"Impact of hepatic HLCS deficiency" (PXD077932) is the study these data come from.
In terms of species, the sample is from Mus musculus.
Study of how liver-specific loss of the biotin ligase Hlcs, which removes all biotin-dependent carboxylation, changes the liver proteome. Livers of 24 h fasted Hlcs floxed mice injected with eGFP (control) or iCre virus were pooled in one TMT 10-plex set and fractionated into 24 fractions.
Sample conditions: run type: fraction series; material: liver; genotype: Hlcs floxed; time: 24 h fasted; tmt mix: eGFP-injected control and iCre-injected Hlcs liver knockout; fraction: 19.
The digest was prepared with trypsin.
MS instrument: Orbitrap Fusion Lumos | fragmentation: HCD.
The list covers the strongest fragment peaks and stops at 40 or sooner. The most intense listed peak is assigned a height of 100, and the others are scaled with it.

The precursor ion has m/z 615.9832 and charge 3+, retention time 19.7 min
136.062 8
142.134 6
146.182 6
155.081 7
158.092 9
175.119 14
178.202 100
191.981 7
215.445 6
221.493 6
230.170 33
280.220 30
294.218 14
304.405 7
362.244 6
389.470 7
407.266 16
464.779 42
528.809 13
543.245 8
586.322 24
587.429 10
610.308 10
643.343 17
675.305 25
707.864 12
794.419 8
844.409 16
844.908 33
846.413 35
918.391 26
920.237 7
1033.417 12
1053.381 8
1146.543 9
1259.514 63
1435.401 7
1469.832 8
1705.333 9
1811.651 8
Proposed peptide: [TMT6plex]-K[TMT6plex]PEDQDNEQER - 99%
Modifications: a TMT 6/10/11-plex tag on the N-terminus and a TMT 6/10/11-plex tag on K1 | Formula: C70[13C]8H126N20[15N]2O29 | Theoretical neutral mass: 1844.9270 Da | Explained intensity: 49% | Protein's organism: Mus musculus | Measured neutral mass: 1844.928 Da | Order not shown by the fragments: P2-E3, Q9-E10
Marked peaks:
136.062 8 n/a
142.134 6 n/a
146.182 6 n/a
155.081 7 n/a
158.092 9 y1-NH3
175.119 14 y1
178.202 100 n/a
191.981 7 n/a
215.445 6 n/a
221.493 6 n/a
230.170 33 intact tag
280.220 30 n/a
294.218 14 b1++
304.405 7 n/a
362.244 6 n/a
389.470 7 n/a
407.266 16 b3++
464.779 42 b4++
528.809 13 b5++
543.245 8 n/a
586.322 24 b6++
587.429 10 b1
610.308 10 precursor-NH3+++
643.343 17 b7++
675.305 25 y5
707.864 12 b8++
794.419 8 n/a
844.409 16 n/a
844.908 33 n/a
846.413 35 n/a
918.391 26 y7
920.237 7 n/a
1033.417 12 y8
1053.381 8 n/a
1146.543 9 n/a
1259.514 63 y10
1435.401 7 n/a
1469.832 8 n/a
1705.333 9 n/a
1811.651 8 n/a